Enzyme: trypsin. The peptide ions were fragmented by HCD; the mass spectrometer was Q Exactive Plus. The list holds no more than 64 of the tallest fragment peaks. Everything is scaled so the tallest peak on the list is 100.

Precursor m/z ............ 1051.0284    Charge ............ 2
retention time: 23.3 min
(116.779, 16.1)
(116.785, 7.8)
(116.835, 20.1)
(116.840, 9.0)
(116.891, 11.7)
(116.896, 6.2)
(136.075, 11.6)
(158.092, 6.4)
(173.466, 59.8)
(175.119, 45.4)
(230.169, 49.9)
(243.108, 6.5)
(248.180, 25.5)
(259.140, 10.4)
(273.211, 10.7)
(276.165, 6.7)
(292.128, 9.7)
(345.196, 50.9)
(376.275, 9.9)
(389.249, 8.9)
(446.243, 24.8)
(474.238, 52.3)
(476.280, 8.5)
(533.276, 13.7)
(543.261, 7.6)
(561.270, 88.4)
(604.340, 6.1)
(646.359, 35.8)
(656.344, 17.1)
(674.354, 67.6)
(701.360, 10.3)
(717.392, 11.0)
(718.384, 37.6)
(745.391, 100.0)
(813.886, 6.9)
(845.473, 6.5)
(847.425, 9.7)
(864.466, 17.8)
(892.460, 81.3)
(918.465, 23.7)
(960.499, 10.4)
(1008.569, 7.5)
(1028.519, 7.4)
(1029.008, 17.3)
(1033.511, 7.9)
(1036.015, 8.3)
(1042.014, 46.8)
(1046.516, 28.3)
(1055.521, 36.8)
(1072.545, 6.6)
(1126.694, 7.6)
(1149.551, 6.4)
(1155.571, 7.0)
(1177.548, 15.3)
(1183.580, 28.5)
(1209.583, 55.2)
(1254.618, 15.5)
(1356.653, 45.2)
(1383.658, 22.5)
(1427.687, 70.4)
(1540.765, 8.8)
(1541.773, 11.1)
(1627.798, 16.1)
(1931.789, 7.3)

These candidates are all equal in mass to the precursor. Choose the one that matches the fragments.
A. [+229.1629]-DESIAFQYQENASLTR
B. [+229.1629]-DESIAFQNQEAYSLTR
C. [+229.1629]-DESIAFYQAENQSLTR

Final answer: C, [+229.1629]-DESIAFYQAENQSLTR. A count of matched b and y ions gives 17 for A, 15 for B and 24 for C.

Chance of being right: 90%
Fragment annotation: y1 +R (175.119) | y2 +T (276.165) | y3 +L (389.249) | y4 +S (476.280) | y5 +Q (604.340) | y6 +N (718.384) | y7 +E (847.425) | y8 +A (918.465) | y9 +Q (1046.516) | y10 +Y (1209.583) | y11 +F (1356.653) | y12 +A (1427.687) | y13 +I (1540.765) | y14 +S (1627.798) | b1 +[+229.1629]-D (345.196) | b2 +E (474.238) | b3 +S (561.270) | b4 +I (674.354) | b5 +A (745.391) | b6 +F (892.460) | b7 +Y (1055.521) | b8 +Q (1183.580) | b9 +A (1254.618) | b10 +E (1383.658) | y1-NH3 (158.092) | y2-NH3 (259.140) | y6-NH3 (701.360) | y9-H2O (1028.519) | b3-H2O (543.261) | b4-H2O (656.344) | a2 (446.243) | a3 (533.276) | a4 (646.359) | a5 (717.392) | a6 (864.466) | parent-H2O++ (1042.014) | int(NQ) (243.108) | int(YQ) (292.128) | imm. Y (136.075) | intact tag (230.169) | y13 iso1 (1541.773)